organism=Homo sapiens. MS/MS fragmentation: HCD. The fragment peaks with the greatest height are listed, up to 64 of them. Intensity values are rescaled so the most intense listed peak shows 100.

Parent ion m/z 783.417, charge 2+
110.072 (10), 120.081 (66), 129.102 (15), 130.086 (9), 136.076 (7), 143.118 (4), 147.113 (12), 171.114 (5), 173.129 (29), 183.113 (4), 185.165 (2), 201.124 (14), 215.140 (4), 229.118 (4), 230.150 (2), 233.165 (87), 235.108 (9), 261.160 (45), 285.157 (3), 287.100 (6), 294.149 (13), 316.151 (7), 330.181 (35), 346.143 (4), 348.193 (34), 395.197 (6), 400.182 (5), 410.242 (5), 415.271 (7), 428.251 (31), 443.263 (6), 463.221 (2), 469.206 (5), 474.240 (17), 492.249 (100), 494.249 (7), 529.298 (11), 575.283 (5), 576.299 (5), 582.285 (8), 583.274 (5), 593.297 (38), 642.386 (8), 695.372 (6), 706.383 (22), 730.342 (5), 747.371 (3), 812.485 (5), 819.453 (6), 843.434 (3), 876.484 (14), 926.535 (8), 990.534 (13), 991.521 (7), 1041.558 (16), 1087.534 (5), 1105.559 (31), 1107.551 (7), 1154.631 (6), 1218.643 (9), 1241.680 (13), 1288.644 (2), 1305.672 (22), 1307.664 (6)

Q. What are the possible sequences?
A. LFSIDNGLLTPTM[Oxidation]K
Estimated probability: 99%

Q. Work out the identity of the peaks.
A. 147.113 y1, 294.149 y2, 395.197 y3, 492.249 y4, 593.297 y5, 706.383 y6, 410.242 y7^2, 876.484 y8, 990.534 y9, 1105.559 y10, 1218.643 y11, 1305.672 y12, 261.160 b2, 348.193 b3, 576.299 b5, 747.371 b7, 129.102 y1-18, 130.086 y1-17, 230.150 y2-64, 428.251 y4-64, 474.240 y4-18, 529.298 y5-64, 575.283 y5-18, 642.386 y6-64, 812.485 y8-64, 926.535 y9-64, 1041.558 y10-64, 1241.680 y12-64, 1288.644 y12-17, 330.181 b3-18, 443.263 b4-18, 730.342 b7-17, 843.434 b8-17, 233.165 a2, 143.118 internal GL-28, 171.114 internal GL, 173.129 internal SI-28, 183.113 internal SI-18, 201.124 internal SI, 215.140 internal LT, 229.118 internal ID, 235.108 internal FS, 285.157 internal NGL, 287.100 internal DNG, 316.151 internal SID, 346.143 internal PTM[Oxidation], 400.182 internal IDNG, 463.221 internal FSID, 120.081 immonium F

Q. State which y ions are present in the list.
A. y1, y2, y3, y4, y5, y6, y7, y8, y9, y10, y11 and y12.

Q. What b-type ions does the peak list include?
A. b2, b3, b5 and b7.

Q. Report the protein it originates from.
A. Long-chain-fatty-acid--CoA ligase 1 (ACSL1, P33121), residues 662 to 675.